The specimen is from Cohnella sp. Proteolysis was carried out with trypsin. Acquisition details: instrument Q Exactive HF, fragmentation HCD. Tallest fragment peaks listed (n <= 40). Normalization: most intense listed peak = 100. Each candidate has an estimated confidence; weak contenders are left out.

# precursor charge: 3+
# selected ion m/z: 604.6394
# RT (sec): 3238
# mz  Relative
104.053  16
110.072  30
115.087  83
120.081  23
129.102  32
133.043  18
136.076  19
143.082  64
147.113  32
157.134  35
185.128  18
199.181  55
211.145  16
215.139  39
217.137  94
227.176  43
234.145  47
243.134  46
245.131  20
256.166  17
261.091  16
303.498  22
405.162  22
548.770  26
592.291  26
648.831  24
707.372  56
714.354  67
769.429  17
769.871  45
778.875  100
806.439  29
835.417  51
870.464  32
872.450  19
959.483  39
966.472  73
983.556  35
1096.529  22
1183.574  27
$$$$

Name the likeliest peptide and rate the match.
AAIEMLSHSFYNTLSK, 99%

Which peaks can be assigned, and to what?
104.053 M immonium
110.072 H immonium
115.087 a2
120.081 F immonium
129.102 y1-H2O
136.076 Y immonium
143.082 b2
147.113 y1
157.134 int. AI-CO
185.128 int. AI
215.139 int. TL
217.137 int. ML-CO
234.145 y2
243.134 int. IE
245.131 int. ML
256.166 b3
261.091 int. EM
548.770 y9 2+
592.291 y10 2+
648.831 y11 2+
707.372 y6-H2O
714.354 y12 2+
769.871 y13-H2O 2+
778.875 y13 2+
835.417 y14 2+
872.450 y7
959.483 y8
1183.574 y10